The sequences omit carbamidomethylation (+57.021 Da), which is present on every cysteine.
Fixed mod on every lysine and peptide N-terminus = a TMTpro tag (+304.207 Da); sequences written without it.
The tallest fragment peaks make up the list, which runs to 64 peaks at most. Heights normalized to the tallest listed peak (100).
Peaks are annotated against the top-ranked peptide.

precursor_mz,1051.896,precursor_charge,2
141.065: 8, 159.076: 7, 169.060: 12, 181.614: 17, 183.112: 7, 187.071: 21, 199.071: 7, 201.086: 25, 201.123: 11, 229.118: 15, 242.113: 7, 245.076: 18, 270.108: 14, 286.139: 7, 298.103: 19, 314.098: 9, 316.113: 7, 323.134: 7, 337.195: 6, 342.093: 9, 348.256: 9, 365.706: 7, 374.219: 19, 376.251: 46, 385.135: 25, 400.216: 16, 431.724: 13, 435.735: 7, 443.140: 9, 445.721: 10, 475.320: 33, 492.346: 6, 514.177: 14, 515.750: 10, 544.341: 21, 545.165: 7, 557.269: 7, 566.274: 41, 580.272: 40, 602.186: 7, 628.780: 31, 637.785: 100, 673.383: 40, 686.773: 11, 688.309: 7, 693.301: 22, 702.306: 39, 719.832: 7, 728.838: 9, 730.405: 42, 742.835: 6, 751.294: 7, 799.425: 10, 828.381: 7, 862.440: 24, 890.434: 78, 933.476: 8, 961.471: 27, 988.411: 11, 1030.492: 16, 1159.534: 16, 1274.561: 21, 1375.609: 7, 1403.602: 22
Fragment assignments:
376.251: b(1)
475.320: b(2)
828.381: b(5)
988.411: b(6)
201.086: y(2)-H2O
544.341: b(3)-H3PO4
673.383: b(4)-H3PO4
730.405: b(5)-H3PO4
890.434: b(6)-H3PO4
961.471: b(7)-H3PO4
348.256: a(1)
286.139: int(VEG)
298.103: int(EGE-H2O)
316.113: int(EGE)
Sequence: AVS[Phospho]EGCAS[Phospho]EDEVEGEA
Confidence: high, 90%
Chemical formula: C71[13C]7H126N18[15N]2O41P2S; Monoisotopic mass: 2101.7761 Da; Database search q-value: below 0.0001; Order not fixed by the main ion series: S3-G5, A7-A16

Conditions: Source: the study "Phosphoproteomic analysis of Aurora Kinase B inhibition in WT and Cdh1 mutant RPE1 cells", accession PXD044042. Sampled organism(s): Homo sapiens. Experimental condition: strain: RPE1; material: cells; tmt mix: wild type and Cdh1 mutant, barasertib and untreated. Digestion: trypsin. MS/MS on Orbitrap Eclipse, fragmentation by HCD.